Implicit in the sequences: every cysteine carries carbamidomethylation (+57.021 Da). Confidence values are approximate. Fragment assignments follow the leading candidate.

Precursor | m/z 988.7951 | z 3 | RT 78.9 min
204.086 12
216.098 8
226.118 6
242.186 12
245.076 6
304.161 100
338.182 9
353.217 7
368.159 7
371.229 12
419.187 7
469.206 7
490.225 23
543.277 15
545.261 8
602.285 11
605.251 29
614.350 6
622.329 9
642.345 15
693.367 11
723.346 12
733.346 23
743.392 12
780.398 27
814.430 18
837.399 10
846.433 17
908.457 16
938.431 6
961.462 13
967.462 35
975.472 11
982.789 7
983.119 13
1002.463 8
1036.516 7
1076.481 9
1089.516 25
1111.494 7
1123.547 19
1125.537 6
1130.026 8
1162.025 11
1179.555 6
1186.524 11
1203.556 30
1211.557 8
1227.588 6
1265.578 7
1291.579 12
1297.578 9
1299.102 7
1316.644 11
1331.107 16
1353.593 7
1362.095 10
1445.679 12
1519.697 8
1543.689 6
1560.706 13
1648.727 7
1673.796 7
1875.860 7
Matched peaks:
304.161  y2 +ER
419.187  y3 +D
490.225  y4 +A
605.251  y5 +D
733.346  y6 +K
846.433  y7 +L
975.472  y8 +E
1203.556  y10 +NN
602.285  y10^2
1316.644  y11 +L
1445.679  y12 +E
723.346  y12^2
1560.706  y13 +D
1673.796  y14 +L
837.399  y14^2
1002.463  y17^2 +QSD
1111.494  y19^2 +AM[Oxidation]
1162.025  y20^2 +T
1211.557  y21^2 +V
1297.578  y23^2 +GD
1362.095  y24^2 +E
242.186  b2 +KL
371.229  b3 +E
543.277  b5 +GD
642.345  b6 +V
743.392  b7 +T
814.430  b8 +A
961.462  b9 +M[Oxidation]
1089.516  b10 +Q
545.261  b10^2
1291.579  b12 +SD
1519.697  b14 +LD
1648.727  b15 +E
1875.860  b17 +LN
938.431  b17^2
1331.107  b24^2
1186.524  y10-17
1543.689  y13-17
1130.026  y20-64^2
1179.555  y21-64^2
1265.578  y23-64^2
1353.593  y24-17^2
353.217  b3-18
1227.588  b12-64
614.350  a6
967.462  parent-64^3
982.789  parent-18^3
983.119  parent-17^3
216.098  internal-QS
245.076  internal-DE
Top hit: KLEGDVTAM[Oxidation]QSDLDELNNELKDADER (secure)
PTMs: oxidation on M9 | Formula: C120H198N34O51S | Theoretical neutral mass: 2963.3666 Da | Intensity explained: 82% | Cleavages seen: 21 of 25 | Measured neutral mass: 2963.363 Da | Residues the ladder does not order: K1-L2, G4-D5, S11-D12, E25-R26

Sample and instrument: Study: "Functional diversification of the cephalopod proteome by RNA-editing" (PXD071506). Organisms in this study: Homo sapiens and Doryteuthis pealeii. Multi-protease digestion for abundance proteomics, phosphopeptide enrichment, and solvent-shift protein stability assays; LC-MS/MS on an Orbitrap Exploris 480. Protease for the digest: trypsin. Mass spectrometer: Orbitrap Exploris 480. Fragmentation method: HCD.